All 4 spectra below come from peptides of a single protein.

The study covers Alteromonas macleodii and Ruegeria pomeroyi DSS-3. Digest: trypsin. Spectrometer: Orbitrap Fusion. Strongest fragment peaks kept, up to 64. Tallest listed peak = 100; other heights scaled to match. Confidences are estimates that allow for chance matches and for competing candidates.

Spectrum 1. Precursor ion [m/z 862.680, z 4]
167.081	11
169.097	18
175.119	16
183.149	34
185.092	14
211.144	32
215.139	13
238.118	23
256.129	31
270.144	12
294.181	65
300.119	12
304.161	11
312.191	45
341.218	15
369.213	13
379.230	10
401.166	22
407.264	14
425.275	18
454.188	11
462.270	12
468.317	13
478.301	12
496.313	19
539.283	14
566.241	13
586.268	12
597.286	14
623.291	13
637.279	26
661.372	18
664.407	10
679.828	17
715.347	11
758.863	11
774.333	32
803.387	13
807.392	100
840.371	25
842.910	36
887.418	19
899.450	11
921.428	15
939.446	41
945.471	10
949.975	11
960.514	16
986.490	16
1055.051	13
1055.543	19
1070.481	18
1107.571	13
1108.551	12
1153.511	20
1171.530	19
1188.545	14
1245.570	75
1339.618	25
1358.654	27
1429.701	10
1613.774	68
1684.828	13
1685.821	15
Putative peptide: SPDTPVDQVMTPAPLTLAPSAIGSDVLHAMMER, very high
Explained peaks:
y15++ 807.392
y11+ 1245.570
y15+ 1613.774
int PLT-H2O 294.181
int PLT 312.191
b9+ 939.446
y16++ 842.910
int PL-CO 183.149
y6+ 774.333
int PL 211.144
int APS 256.129
y12+ 1358.654
y5+ 637.279
b13+ 1339.618
b8+ 840.371
int APS-H2O 238.118
b4+ 401.166
b11-H2O+ 1153.511
int PLTLA 496.313
y7+ 887.418
y20++ isotope 1055.543
b11+ 1171.530
b10+ 1070.481
int PA 169.097
int PLTL 425.275
y12++ 679.828
y8+ 986.490
y1+ 175.119
b9-H2O+ 921.428
b2+ 185.092
y10+ 1188.545
b6+ 597.286
int PVDQV 539.283
int LT 215.139
y20++ 1055.051
y4+ 566.241
int LAPS 369.213
y11++ 623.291
int TPA 270.144
b3+ 300.119
y10-NH3++ 586.268
y13++ 715.347
y17++ 899.450
y18++ 949.975
y14++ 758.863
y2+ 304.161
b2-H2O+ 167.081
y13+ 1429.701

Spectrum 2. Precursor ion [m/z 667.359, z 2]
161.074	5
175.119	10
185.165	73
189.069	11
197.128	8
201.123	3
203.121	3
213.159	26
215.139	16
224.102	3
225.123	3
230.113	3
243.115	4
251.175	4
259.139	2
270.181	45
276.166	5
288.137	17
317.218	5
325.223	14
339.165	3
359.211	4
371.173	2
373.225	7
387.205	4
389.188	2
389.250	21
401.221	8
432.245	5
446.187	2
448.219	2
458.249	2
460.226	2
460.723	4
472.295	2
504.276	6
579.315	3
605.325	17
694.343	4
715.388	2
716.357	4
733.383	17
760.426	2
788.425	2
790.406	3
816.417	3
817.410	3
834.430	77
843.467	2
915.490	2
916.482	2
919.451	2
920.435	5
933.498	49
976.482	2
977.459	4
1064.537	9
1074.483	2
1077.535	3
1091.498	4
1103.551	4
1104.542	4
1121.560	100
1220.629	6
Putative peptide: LVGMVTQTDLTR, very high
Explained peaks:
y10+ 1121.560
y7+ 834.430
a2+ 185.165
y8+ 933.498
b3+ 270.181
b2+ 213.159
y3+ 389.250
y6+ 733.383
y5+ 605.325
int VGM 288.137
int LT 215.139
int GM 189.069
y1+ 175.119
y9+ 1064.537
b4+ 401.221
int LT-H2O 197.128
a4+ 373.225
y4+ 504.276
y11+ 1220.629
int GM-CO 161.074
y2+ 276.166
y10-NH3+ 1104.542
int VGMV 387.205
y6-NH3+ 716.357
y10-H2O+ 1103.551
int TQ 230.113
int VT 201.123
y7-H2O+ 816.417
y7-NH3+ 817.410
y2-NH3+ 259.139
y8-H2O+ 915.490
int GMVT 389.188
y8-H2O++ 458.249
int TQTD 446.187

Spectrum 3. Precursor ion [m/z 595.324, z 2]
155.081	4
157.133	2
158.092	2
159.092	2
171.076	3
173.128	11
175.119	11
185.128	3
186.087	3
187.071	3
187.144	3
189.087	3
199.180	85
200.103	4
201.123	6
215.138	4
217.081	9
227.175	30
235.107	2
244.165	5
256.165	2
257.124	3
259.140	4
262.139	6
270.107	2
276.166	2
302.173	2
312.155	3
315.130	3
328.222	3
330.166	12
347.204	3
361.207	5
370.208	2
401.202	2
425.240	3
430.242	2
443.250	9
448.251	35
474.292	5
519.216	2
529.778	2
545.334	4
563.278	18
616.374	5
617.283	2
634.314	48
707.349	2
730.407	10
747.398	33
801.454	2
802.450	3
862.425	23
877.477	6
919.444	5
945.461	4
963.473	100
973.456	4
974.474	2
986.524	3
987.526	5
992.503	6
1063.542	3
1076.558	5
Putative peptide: LITDIADTATR, very high
Explained peaks:
y9+ 963.473
a2+ 199.180
y6+ 634.314
y4+ 448.251
y7+ 747.398
b2+ 227.175
y8+ 862.425
y5+ 563.278
int ITD 330.166
y1+ 175.119
int TD 217.081
b4+ 443.250
y10+ 1076.558
int IT 215.138
y2-NH3+ 259.140
y9-H2O+ 945.461
b3+ 328.222
b4-H2O+ 425.240
y3+ 347.204
int IA 185.128
int AD 187.071
int ITD-H2O 312.155
int TD-CO 189.087
int IT-CO 187.144
y2+ 276.166
int TDIA 401.202
y4-H2O+ 430.242
y10-H2O++ 529.778
y6-NH3+ 617.283
int IA-CO 157.133
y1-NH3+ 158.092
Another precursor seems to contribute: GAADFNAALVDK, 2+, precursor 596.30. Ions: b3+ 200.103, y2+ 262.139, b4+ 315.130, y3+ 361.207, y4+ 474.292, y7+ 730.407, y8+ 877.477, y9+ 992.503, y10+ 1063.542

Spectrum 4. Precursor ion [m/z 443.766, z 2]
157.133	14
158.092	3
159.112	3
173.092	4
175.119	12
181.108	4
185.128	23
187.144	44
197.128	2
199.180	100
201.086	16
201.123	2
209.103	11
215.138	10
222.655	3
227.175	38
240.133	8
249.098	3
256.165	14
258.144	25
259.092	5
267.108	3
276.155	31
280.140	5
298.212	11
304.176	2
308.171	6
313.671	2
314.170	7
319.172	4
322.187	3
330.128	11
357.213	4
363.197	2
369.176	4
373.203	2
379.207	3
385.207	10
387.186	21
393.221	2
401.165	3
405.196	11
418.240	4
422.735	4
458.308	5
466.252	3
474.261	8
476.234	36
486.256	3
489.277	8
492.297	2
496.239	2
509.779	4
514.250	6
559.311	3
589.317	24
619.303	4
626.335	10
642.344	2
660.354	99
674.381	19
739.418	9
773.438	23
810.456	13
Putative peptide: LLALAEEK, very high
Explained peaks:
a2+ 199.180
y6+ 660.354
b2+ 227.175
y4+ 476.234
y2+ 276.155
y2-H2O+ 258.144
y5+ 589.317
y7+ 773.438
int LA 185.128
y3-H2O+ 387.186
int AE 201.086
int LA-CO 157.133
int ALA 256.165
int AEE 330.128
b3+ 298.212
y3+ 405.196
int ALAE 385.207
int LAE 314.170
int EE 259.092
int AE-CO 173.092
y6-H2O+ 642.344
Another precursor seems to contribute: TLVAHALHAVGSR, 3+, precursor 444.59. Ions: y1+ 175.119, b2+ 215.138, y3+ 319.172, y4+ 418.240, y5+ 489.277, y6+ 626.335, y7+ 739.418, y8+ 810.456

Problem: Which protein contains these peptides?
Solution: Nucleotidyltransferase/CBS/cyclic nucleotide-binding domain protein (SPO1809, Q5LSF9, Ruegeria pomeroyi).

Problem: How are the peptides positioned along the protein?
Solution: SPDTPVDQVMTPAPLTLAPSAIGSDVLHAMMER (203-235), LVGMVTQTDLTR (248-259), LITDIADTATR (308-318), LLALAEEK (320-327).

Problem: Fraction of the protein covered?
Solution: The peptides include 64 of the 607 residues of the protein (11%).